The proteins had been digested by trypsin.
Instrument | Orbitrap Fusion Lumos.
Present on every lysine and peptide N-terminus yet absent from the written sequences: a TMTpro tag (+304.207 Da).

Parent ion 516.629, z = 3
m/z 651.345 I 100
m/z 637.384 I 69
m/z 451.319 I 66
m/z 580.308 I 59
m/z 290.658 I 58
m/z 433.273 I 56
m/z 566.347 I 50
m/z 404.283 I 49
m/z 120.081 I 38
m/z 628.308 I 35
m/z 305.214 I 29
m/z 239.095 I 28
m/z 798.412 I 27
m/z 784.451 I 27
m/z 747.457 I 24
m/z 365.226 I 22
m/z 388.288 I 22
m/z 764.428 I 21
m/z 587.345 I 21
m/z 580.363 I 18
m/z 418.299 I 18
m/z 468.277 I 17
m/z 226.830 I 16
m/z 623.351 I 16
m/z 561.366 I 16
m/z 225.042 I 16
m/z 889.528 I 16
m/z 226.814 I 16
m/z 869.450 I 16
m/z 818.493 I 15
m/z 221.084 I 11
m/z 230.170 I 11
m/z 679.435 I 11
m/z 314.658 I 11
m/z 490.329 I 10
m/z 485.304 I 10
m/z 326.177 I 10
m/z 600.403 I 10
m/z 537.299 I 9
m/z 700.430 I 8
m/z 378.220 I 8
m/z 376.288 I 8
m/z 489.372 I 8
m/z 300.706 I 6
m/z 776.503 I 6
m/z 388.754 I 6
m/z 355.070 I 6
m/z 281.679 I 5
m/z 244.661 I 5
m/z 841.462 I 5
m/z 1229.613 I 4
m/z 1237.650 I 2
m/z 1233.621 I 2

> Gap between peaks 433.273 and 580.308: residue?
The separation is 147.035, consistent with methionine (M) with oxidation at residue mass 147.035.

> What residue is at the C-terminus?
Lysine (K).

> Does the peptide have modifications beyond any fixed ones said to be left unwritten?
Yes - oxidation on M3.

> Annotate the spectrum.
451.32	y1
580.36	y2
637.38	y3
784.45	y4
433.27	b2
580.31	b3
651.35	b4
764.43	b5
281.68	y2-H2O^2
587.35	b4-CH4SO
700.43	b5-CH4SO
623.35	a4
120.08	Imm-F
305.21	tag ion

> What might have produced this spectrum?
GAM(ox)ALFGEK (confidence 0.99)